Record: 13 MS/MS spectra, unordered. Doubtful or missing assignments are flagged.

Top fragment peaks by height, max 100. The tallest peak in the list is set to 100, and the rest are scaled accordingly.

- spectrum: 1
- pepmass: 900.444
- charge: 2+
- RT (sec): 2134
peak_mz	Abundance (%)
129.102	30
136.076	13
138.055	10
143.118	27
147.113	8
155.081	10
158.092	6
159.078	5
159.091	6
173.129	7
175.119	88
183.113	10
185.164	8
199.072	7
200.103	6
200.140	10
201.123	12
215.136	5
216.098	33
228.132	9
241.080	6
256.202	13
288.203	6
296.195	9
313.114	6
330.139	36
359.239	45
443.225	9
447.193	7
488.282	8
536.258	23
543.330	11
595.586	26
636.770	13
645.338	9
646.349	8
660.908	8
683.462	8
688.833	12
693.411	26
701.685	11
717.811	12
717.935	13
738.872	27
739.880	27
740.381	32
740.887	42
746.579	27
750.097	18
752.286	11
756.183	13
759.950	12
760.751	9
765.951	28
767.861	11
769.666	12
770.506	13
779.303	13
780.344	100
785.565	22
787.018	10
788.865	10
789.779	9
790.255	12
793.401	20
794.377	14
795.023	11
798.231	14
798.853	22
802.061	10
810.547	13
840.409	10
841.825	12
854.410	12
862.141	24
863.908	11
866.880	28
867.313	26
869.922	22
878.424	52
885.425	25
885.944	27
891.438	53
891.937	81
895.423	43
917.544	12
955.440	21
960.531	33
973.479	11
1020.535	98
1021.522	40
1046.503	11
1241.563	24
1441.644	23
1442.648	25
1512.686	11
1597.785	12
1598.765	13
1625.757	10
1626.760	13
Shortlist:
  SQNIVTDSSSLSAEAIR with a sodium ion in place of a proton (+21.982 Da); the site is not settled | 0.90
Labelled peaks: 158.092 is y1-NH3, 175.119 is y1, 199.072 is b2-NH3, 216.098 is b2, 288.203 is y2, 313.114 is b3-NH3, 330.139 is b3, 359.239 is y3, 443.225 is b4, 488.282 is y4, 646.349 is y6, 780.344 is b7, 891.438 is p-H2O++, 891.937 is p-NH3++, 1020.535 is y10, 1241.563 is b12, 1441.644 is b14, 1442.648 is b14 M+1, 1512.686 is b15, 1625.757 is b16, 1626.760 is b16 M+1

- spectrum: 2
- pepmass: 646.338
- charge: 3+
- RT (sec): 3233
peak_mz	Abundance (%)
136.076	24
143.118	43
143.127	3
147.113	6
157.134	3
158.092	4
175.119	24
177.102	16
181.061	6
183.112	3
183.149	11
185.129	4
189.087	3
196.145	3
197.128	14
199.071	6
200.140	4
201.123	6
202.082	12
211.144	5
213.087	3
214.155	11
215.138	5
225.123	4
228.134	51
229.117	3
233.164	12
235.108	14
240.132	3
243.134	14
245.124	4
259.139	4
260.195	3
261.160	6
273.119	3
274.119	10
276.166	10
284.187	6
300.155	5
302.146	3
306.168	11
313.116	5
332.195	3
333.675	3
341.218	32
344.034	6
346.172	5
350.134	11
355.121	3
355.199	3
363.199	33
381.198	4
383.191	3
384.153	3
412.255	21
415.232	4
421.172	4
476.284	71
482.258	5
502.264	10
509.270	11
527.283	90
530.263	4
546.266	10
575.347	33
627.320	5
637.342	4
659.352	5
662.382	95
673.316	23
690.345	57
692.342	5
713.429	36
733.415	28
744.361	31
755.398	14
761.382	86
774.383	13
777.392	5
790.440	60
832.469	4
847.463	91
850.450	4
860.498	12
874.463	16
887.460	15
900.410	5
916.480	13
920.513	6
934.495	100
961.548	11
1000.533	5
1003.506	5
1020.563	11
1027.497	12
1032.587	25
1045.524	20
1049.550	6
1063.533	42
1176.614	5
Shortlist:
  [Carbamidomethyl]-IGLADYALESGGASVISTR | 0.70
Labelled peaks: 136.076 is Y immonium, 143.118 is a1, 157.134 is int. LA-CO, 158.092 is y1-NH3, 175.119 is y1, 183.112 is int. IS-H2O, 185.129 is int. LA, 189.087 is int. ST, 200.140 is a2, 201.123 is int. IS, 202.082 is int. SGG, 215.138 is int. LE-CO, 225.123 is int. LE-H2O, 228.134 is b2, 235.108 is int. YA, 243.134 is int. LE, 259.139 is y2-NH3, 273.119 is int. SGGA, 276.166 is y2, 300.155 is int. LAD, 341.218 is b3, 346.172 is y3-NH3, 350.134 is int. ADY, 363.199 is y3, 412.255 is b4, 415.232 is y9-H2O++, 421.172 is int. ADYA, 476.284 is y4, 509.270 is b5-H2O, 527.283 is b5, 575.347 is y5, 662.382 is y6, 690.345 is b6, 733.415 is y7, 761.382 is b7, 790.440 is y8, 847.463 is y9, 874.463 is b8, 916.480 is y10-H2O, 934.495 is y10, 1003.506 is b9, 1045.524 is y11-H2O, 1063.533 is y11, 1176.614 is y12

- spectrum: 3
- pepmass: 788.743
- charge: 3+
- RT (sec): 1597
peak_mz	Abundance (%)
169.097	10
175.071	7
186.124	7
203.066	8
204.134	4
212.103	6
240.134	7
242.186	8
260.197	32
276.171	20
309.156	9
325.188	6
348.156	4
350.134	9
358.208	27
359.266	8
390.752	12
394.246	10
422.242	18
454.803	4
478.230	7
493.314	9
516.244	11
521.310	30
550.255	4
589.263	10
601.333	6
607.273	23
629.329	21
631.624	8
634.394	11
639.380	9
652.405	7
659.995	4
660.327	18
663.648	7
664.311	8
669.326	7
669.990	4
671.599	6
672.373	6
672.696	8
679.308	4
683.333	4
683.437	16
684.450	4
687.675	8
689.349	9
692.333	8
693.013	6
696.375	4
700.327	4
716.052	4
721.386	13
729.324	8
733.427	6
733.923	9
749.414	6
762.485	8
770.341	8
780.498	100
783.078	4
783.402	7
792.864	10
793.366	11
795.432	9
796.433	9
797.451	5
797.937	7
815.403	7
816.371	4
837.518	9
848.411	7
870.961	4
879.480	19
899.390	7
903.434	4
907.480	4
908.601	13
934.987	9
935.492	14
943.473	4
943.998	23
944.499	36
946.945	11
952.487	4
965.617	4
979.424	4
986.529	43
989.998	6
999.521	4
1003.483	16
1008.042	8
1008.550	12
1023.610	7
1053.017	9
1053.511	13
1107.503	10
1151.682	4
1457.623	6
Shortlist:
  SDFKEYEK[Carbamidomethyl]EQDKPPNLVLK | 0.45
  SDFKEYEKE[Carbamidomethyl]QDKPPNLVLK | 0.25
The peaks do not settle the modification site.
Labelled peaks (best match): 175.071 is a2, 203.066 is b2, 242.186 is y2-H2O, 260.197 is y2, 309.156 is int. PPN, 325.188 is int. PNL, 350.134 is b3, 359.266 is y3, 390.752 is y7++, 422.242 is int. PPNL, 454.803 is y8++, 478.230 is b4, 521.310 is int. PPNLV, 550.255 is int. KEYE, 589.263 is b5-H2O, 607.273 is b5, 634.394 is int. PPNLVL, 683.437 is y6, 721.386 is y17+++, 733.427 is y12++, 733.923 is y12++ M+1, 770.341 is b6, 780.498 is y7, 783.078 is p-NH3+++, 792.864 is b12++, 793.366 is b12++ M+1, 797.937 is y13++, 870.961 is y14-NH3++, 879.480 is y14++, 899.390 is b7, 908.601 is y8, 934.987 is y15-H2O++, 935.492 is y15-NH3++, 943.998 is y15++, 944.499 is y15++ M+1, 946.945 is b15++, 999.521 is y16-NH3++, 1003.483 is b16++, 1008.042 is y16++, 1008.550 is y16++ M+1, 1023.610 is y9, 1053.017 is b17++, 1053.511 is b17++ M+1, 1151.682 is y10

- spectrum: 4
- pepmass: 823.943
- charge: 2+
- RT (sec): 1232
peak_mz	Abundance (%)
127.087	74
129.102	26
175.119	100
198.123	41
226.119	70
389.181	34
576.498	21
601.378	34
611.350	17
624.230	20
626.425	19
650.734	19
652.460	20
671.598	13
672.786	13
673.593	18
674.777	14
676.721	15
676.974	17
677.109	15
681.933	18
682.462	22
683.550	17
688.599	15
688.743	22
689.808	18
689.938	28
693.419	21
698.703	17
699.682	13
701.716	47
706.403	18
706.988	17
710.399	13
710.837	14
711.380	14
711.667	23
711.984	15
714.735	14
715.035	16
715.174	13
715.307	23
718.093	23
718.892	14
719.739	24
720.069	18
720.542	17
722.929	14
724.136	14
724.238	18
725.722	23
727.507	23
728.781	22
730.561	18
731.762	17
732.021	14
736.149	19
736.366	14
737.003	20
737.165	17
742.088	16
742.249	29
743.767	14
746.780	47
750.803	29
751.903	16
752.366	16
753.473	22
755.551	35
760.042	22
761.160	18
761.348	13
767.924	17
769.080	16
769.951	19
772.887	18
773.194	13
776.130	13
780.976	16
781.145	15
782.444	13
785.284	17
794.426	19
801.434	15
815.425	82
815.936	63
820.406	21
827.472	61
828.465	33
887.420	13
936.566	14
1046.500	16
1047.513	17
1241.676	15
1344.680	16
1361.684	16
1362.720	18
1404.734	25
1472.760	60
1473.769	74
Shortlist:
  [Carbamidomethyl]-PAYFQRPENALKR | 0.55
Labelled peaks: 127.087 is a1, 175.119 is y1, 198.123 is a2, 226.119 is b2, 389.181 is b3, 601.378 is y5, 711.380 is y11++, 815.425 is p-NH3++, 820.406 is b6, 827.472 is y7, 1046.500 is b8, 1241.676 is y10-NH3, 1344.680 is b11, 1404.734 is y11-NH3, 1472.760 is b12, 1473.769 is b12 M+1

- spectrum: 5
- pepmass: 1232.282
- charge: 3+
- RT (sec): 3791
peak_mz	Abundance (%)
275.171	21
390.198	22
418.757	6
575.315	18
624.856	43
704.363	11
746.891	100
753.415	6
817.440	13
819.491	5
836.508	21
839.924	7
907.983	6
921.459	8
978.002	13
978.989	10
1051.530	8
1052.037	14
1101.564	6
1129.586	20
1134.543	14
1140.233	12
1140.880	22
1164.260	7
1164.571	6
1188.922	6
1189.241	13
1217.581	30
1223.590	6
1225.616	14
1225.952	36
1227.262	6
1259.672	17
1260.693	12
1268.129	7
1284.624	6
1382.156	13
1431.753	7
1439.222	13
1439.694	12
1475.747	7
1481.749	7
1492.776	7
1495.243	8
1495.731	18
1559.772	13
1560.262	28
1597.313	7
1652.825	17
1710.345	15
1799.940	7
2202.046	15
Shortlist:
  RRPVVVEPISDEDWYLFC[Carbamidomethyl]GDTVEILEGKDAGK at M+2 | 0.90
PTMs: carbamidomethylation on C18
Molecular formula: C164H254N42O53S
Matched intensity: 63%
Labelled peaks: 275.171 is y3, 390.198 is y4, 418.757 is b7++, 575.315 is y6, 624.856 is b11++, 704.363 is y7, 746.891 is b13++, 817.440 is y8, 819.491 is b7-NH3, 836.508 is b7, 839.924 is b14++, 921.459 is b15++, 978.002 is b16++, 1051.530 is b17++, 1052.037 is b17++ M+1, 1217.581 is b20++, 1225.616 is p-H2O+++, 1225.952 is p-NH3+++, 1259.672 is y12, 1382.156 is b23++, 1475.747 is b13-NH3, 1492.776 is b13, 1495.243 is b25++, 1559.772 is b26++, 1560.262 is b26++ M+1

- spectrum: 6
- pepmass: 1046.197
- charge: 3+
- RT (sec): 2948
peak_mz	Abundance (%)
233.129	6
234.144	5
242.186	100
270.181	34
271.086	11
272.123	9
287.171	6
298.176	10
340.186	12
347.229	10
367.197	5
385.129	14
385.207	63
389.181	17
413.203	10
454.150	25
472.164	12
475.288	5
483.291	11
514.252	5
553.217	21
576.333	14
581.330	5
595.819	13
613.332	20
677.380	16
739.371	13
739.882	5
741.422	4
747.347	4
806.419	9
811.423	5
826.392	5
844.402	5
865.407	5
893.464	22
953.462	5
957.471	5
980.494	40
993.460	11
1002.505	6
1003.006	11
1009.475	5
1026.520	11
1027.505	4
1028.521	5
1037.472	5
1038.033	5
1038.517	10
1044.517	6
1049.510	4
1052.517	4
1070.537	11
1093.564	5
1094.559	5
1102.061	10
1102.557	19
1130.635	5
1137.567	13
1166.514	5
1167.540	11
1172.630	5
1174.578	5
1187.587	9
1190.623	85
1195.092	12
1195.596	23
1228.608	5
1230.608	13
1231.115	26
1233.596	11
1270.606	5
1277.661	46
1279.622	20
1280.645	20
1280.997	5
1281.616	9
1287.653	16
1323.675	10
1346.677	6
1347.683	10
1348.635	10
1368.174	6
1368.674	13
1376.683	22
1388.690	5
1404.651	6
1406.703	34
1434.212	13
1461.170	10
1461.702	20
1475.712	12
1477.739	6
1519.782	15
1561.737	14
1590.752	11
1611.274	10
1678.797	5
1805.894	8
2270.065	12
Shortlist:
  [Carbamidomethyl]-VIDPVTGKPC[Carbamidomethyl]AGTTYLESPLSSETTQLSK | 0.70
Labelled peaks: 234.144 is y2, 242.186 is a2, 270.181 is b2, 287.171 is int. TGK, 298.176 is int. PVT, 347.229 is y3, 367.197 is b3-H2O, 385.207 is b3, 413.203 is int. DPVT, 475.288 is y4, 483.291 is int. PVTGK, 514.252 is int. PLSSE, 576.333 is y5, 581.330 is b5, 595.819 is y11++, 677.380 is y6, 806.419 is y7, 893.464 is y8, 980.494 is y9, 1070.537 is b20-NH3++, 1093.564 is y10, 1094.559 is y10 M+1, 1172.630 is y11-H2O, 1190.623 is y11, 1195.596 is b11, 1230.608 is b23++, 1231.115 is b23++ M+1, 1277.661 is y12, 1368.174 is y26-NH3++, 1368.674 is y26-NH3++ M+1, 1376.683 is y26++, 1388.690 is y13-H2O, 1406.703 is y13, 1434.212 is y27++, 1519.782 is y14, 2270.065 is y21

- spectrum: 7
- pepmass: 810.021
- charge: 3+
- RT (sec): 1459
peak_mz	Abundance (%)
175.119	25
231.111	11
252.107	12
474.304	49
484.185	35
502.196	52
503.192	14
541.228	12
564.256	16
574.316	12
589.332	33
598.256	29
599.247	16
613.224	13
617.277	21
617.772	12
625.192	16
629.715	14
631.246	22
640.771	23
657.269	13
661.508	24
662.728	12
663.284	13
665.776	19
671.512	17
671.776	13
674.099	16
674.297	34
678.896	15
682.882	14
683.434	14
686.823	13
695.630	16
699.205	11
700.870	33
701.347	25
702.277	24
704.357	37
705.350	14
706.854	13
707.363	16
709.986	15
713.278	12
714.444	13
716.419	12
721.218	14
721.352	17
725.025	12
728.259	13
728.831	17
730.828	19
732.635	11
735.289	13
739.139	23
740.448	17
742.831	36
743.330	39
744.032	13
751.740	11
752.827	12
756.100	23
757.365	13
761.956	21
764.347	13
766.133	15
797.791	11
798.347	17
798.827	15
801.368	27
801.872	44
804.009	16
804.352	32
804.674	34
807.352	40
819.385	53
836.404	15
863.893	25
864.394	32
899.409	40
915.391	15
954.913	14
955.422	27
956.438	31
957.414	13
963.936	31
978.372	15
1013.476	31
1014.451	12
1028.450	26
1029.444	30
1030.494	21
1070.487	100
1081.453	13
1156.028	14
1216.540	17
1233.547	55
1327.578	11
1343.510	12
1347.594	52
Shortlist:
  C[Pyro-carbamidomethyl]TKEEAIEHNYGGHDDDLSVR | 0.70
Labelled peaks: 175.119 is y1, 252.107 is int. HN, 474.304 is y4, 484.185 is b4-H2O, 502.196 is b4, 541.228 is b9++, 589.332 is y5, 598.256 is b10++, 613.224 is b5-H2O, 617.277 is y11++, 631.246 is b5, 674.297 is y12++, 702.277 is b6, 704.357 is y6, 742.831 is y13++, 743.330 is y13++ M+1, 798.827 is y14-NH3++, 801.368 is y7-H2O, 804.009 is p-H2O+++, 804.352 is p-NH3+++, 807.352 is y14++, 819.385 is y7, 863.893 is y15++, 864.394 is y15++ M+1, 899.409 is y16++, 955.422 is y17-NH3++, 956.438 is y8, 963.936 is y17++, 1013.476 is y9, 1028.450 is y18++, 1070.487 is y10, 1081.453 is b9, 1216.540 is y11-NH3, 1233.547 is y11, 1347.594 is y12

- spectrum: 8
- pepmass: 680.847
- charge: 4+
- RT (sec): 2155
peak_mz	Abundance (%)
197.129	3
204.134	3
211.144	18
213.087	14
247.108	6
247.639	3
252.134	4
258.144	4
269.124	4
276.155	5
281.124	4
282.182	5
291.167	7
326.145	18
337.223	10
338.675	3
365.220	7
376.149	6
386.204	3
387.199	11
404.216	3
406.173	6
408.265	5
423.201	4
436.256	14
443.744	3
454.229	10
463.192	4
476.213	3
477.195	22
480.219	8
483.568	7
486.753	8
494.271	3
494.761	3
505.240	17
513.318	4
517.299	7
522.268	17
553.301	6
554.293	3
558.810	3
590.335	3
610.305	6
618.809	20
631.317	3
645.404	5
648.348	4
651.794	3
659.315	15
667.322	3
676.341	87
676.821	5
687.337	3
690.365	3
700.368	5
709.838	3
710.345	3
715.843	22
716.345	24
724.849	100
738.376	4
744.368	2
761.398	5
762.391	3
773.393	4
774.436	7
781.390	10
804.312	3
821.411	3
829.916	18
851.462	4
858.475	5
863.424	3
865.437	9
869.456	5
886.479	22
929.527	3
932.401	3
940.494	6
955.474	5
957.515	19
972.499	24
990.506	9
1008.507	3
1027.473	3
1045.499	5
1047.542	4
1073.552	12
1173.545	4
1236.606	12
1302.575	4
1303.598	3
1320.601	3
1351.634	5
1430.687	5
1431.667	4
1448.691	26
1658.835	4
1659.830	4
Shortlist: no peptide assigned

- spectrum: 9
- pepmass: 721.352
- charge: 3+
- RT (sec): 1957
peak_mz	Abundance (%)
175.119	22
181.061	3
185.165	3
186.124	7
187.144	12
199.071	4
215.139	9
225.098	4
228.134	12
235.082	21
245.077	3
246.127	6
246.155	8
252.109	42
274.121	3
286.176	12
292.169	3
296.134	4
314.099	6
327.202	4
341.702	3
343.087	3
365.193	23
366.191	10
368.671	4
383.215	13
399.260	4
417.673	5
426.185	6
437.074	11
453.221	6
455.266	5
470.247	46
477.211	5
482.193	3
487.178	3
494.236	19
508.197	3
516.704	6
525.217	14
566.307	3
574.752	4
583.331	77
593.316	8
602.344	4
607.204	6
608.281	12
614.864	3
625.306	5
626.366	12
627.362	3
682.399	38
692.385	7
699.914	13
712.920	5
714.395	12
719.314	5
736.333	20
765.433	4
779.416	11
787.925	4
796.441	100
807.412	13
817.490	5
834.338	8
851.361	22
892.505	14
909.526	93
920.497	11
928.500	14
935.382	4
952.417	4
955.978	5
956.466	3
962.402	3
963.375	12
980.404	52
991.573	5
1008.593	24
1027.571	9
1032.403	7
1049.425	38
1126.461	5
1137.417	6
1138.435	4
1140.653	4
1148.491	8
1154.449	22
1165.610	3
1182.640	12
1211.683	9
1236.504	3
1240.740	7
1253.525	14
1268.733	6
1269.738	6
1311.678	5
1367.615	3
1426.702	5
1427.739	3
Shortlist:
  NHIENQDEC[Propionamide]VLNVISHAR | 0.90
PTMs: propionamide on C9
Molecular formula: C89H144N30O31S
Matched intensity: 72%
Labelled peaks: 175.119 is y1, 225.098 is int. SH, 228.134 is int. LN, 235.082 is b2-NH3, 245.077 is int. DE, 246.127 is int. C[Propionamide]V-CO, 246.155 is y2, 252.109 is b2, 274.121 is int. C[Propionamide]V, 292.169 is y5++, 296.134 is int. SHA, 327.202 is int. VLN, 341.702 is y6++, 365.193 is b3, 366.191 is y3-NH3, 368.671 is b6++, 383.215 is y3, 417.673 is b7-NH3++, 426.185 is b7++, 453.221 is y4-NH3, 455.266 is y8++, 470.247 is y4, 477.211 is b4-NH3, 482.193 is b8-NH3++, 487.178 is int. ENQD, 494.236 is b4, 566.307 is y5-NH3, 583.331 is y5, 608.281 is b5, 682.399 is y6, 719.314 is b6-NH3, 736.333 is b6, 779.416 is y7-NH3, 796.441 is y7, 834.338 is b7-NH3, 851.361 is b7, 892.505 is y8-NH3, 909.526 is y8, 952.417 is a8, 955.978 is y16++, 962.402 is b8-H2O, 963.375 is b8-NH3, 980.404 is b8, 991.573 is y9-NH3, 1008.593 is y9, 1126.461 is a9, 1137.417 is b9-NH3, 1154.449 is b9, 1165.610 is y10-NH3, 1182.640 is y10, 1236.504 is b10-NH3, 1253.525 is b10, 1311.678 is y11, 1426.702 is y12

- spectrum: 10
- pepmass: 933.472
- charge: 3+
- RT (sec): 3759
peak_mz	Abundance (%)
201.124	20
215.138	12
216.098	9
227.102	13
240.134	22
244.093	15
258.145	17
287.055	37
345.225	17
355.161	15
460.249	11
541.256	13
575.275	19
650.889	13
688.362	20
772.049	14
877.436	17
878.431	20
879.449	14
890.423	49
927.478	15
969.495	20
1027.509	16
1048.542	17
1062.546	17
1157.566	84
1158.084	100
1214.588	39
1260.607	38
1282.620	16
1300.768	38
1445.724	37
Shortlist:
  GISLNPEQWSQLK[Carbamidomethyl]EQISDIDDAVR | 0.35
Labelled peaks: 201.124 is int. IS, 216.098 is int. SQ, 227.102 is int. PE, 240.134 is b3-H2O, 258.145 is b3, 345.225 is y3, 355.161 is int. PEQ, 460.249 is y4, 575.275 is y5, 688.362 is y6, 890.423 is y8, 927.478 is p-H2O+++, 1157.566 is y19++, 1214.588 is y20++, 1260.607 is y11, 1445.724 is y12

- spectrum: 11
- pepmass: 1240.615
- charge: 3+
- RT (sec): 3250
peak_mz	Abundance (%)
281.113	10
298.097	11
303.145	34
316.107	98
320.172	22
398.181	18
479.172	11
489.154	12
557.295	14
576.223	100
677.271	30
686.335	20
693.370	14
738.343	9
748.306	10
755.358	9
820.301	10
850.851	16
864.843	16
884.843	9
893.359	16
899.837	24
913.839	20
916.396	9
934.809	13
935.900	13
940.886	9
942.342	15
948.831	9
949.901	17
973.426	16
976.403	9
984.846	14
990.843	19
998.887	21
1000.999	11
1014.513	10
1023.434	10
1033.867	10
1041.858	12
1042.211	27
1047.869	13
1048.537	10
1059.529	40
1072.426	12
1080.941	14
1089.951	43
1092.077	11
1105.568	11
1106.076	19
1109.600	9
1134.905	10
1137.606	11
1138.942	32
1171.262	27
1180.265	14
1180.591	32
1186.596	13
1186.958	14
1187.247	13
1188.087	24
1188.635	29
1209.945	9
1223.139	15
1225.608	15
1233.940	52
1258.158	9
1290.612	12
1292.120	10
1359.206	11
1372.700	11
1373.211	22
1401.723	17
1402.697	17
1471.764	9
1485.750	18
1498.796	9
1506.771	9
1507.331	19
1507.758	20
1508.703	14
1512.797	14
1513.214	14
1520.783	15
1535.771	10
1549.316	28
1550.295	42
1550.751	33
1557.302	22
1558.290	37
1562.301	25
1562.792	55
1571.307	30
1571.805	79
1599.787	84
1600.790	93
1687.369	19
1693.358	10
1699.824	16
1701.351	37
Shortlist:
  YRPLYPFSLPYSDFPRPLPHATQGPAATPYHC[Carbamidomethyl] at M+3 | 0.90
PTMs: carbamidomethylation on C32
Molecular formula: C175H246N44O45S
Matched intensity: 46%
Labelled peaks: 298.097 is y2-H2O, 303.145 is b2-NH3, 316.107 is y2, 320.172 is b2, 398.181 is int. PYH, 479.172 is y3, 576.223 is y4, 677.271 is y5, 693.370 is b5, 748.306 is y6, 916.396 is y8, 973.426 is y9, 1059.529 is y19++, 1105.568 is b18++, 1106.076 is b18++ M+1, 1137.606 is b9, 1233.940 is p-NH3+++, 1258.158 is b21++, 1290.612 is y23++, 1372.700 is b23++, 1373.211 is b23++ M+1, 1520.783 is b27++, 1562.301 is b28-H2O++, 1562.792 is b28-NH3++, 1571.307 is b28++, 1571.805 is b28++ M+1, 1599.787 is b13, 1600.790 is b13 M+1, 1699.824 is y16-H2O, 1701.351 is b30++

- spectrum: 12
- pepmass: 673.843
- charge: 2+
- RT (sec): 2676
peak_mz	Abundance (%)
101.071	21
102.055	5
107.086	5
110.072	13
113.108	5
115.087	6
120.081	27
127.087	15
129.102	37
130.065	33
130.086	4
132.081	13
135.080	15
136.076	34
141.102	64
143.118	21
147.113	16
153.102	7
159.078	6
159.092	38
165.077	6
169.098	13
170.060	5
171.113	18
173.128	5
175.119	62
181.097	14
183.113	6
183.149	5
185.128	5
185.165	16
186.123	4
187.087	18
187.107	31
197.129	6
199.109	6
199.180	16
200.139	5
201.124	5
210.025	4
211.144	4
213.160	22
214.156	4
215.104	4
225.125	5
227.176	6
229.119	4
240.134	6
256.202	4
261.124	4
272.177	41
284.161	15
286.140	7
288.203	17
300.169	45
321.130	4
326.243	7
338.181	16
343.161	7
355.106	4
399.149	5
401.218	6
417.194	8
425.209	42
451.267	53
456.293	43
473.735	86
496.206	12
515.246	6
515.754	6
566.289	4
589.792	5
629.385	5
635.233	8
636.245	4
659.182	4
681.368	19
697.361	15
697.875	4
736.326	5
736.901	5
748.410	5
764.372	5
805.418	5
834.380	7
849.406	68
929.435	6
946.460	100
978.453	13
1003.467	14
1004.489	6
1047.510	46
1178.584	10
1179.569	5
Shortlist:
  LWTPPE[Carbamidomethyl]DYRL | 0.65
  LWTPPED[Carbamidomethyl]YRL | 0.05
The peaks do not settle the modification site.
Labelled peaks (best match): 136.076 is Y immonium, 159.092 is W immonium, 272.177 is a2, 288.203 is y2, 300.169 is b2, 399.149 is int. PE[Carbamidomethyl]D, 401.218 is b3, 425.209 is y6++, 451.267 is y3, 473.735 is y7++, 496.206 is int. PPE[Carbamidomethyl]D, 566.289 is y4, 849.406 is y6, 929.435 is y7-NH3, 946.460 is y7, 1047.510 is y8

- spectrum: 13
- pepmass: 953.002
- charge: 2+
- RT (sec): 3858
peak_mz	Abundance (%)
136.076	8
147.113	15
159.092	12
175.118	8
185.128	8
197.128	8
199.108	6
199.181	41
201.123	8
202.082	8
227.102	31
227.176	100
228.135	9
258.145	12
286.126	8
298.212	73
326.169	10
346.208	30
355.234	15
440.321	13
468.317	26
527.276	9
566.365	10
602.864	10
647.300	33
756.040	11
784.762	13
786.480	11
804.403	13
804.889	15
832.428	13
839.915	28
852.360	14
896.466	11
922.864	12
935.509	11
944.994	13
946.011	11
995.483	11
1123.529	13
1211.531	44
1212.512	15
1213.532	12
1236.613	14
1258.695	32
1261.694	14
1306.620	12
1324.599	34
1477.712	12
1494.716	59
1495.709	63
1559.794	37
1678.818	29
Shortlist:
  ILAIGLINEALDEGDAQK, carrying a sodium ion in place of a proton (+21.982 Da) at an undetermined site | 0.90
Labelled peaks: 147.113 is y1, 185.128 is int. LA, 199.181 is a2, 227.176 is b2, 228.135 is int. IN, 258.145 is y2-NH3, 298.212 is b3, 346.208 is y3, 355.234 is int. LAIG, 440.321 is a5, 468.317 is b5, 647.300 is y6, 804.403 is y15++, 839.915 is y16++, 896.466 is y17++, 1211.531 is y11, 1258.695 is b12, 1324.599 is y12, 1494.716 is y14, 1495.709 is y14 M+1, 1559.794 is b15, 1678.818 is y16

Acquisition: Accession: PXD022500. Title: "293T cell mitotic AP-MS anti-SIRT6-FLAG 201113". Species of origin: Homo sapiens. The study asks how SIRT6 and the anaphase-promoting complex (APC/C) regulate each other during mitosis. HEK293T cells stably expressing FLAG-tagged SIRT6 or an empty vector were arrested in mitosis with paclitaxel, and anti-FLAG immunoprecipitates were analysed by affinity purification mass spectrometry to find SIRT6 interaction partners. Sample conditions: strain: HEK293T; material: cells; treatment: paclitaxel (mitotic arrest); time: mitosis; medium: DMEM with 10% fetal bovine serum; extract: anti-FLAG immunoprecipitation, in-gel digest. Proteins were cut into peptides with trypsin. MS2 spectra: HCD, acquired on Q Exactive HF.